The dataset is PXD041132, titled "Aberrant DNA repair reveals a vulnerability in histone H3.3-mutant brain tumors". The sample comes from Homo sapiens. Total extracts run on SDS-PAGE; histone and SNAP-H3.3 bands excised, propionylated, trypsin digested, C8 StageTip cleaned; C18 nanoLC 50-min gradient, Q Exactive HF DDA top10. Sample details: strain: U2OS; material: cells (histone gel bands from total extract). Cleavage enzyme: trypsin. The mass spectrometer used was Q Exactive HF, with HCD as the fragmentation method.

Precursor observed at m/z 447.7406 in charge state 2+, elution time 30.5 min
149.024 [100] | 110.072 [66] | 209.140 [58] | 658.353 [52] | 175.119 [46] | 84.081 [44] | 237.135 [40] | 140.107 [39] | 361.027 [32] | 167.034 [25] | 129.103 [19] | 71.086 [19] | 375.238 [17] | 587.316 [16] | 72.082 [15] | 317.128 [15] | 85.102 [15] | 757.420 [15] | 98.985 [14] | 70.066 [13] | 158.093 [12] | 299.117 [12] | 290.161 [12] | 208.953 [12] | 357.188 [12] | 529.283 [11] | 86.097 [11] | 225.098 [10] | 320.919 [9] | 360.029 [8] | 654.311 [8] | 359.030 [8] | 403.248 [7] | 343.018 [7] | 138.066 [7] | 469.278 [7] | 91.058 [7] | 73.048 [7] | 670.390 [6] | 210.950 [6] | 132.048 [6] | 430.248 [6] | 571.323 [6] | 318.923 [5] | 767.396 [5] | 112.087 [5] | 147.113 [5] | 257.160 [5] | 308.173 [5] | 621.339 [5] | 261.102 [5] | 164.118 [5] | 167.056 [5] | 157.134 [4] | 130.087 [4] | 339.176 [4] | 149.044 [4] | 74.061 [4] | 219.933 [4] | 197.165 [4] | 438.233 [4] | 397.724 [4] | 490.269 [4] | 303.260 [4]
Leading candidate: HVAPDSIR
Reliability: 0.90
Alternative assignments: n/a
Molecular formula: C38H63N13O12 | Calculated monoisotopic mass: 893.4719 Da | Matched intensity: 40% | Neutral mass: 893.467 Da
Marked peaks:
70.07: imm P
72.08: imm V
86.10: imm L/I
110.07: imm H
112.09: imm R-NH3
158.09: y1-NH3+
175.12: y1+
209.14: a2+
237.14: b2+
290.16: b3-H2O+
308.17: b3+
375.24: y3+
587.32: y5+
658.35: y6+
757.42: y7+